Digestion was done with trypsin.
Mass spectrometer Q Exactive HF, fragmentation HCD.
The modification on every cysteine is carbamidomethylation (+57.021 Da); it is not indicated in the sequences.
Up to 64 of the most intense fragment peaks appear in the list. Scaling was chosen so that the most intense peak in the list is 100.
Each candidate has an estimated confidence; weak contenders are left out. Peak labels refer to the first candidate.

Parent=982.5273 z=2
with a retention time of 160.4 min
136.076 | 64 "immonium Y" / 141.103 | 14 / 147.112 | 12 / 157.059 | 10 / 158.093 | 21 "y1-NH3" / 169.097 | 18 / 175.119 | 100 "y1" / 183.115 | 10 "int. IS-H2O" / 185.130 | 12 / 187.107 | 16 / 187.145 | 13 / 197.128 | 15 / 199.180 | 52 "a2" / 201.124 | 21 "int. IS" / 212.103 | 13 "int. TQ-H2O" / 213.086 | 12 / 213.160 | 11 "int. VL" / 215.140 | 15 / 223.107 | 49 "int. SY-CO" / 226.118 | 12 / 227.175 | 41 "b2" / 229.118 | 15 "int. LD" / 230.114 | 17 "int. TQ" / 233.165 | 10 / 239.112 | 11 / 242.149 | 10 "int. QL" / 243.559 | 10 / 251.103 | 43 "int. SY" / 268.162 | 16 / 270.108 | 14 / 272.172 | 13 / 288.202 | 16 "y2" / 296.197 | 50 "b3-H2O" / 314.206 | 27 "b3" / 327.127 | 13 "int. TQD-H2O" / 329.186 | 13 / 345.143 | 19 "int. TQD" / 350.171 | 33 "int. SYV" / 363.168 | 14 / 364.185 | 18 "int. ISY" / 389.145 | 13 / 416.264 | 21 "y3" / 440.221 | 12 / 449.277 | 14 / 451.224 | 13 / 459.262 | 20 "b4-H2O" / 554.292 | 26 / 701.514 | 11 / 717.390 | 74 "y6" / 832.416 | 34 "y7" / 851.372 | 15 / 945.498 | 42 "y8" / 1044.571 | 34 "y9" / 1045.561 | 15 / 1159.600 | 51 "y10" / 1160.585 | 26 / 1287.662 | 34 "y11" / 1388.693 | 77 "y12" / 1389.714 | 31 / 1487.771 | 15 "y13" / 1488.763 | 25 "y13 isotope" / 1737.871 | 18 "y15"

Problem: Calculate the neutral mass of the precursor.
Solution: Result 1963.040 Da; calc: (m/z − 1.00728) × 2.

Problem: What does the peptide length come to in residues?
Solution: Residue count: 17.

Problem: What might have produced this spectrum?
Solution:
* LISYVTQDVLDTAEQLR, 0.99

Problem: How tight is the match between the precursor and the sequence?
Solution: From the calculated m/z, 982.5204, an error of +7.0 ppm follows.

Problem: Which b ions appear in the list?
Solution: b2 and b3.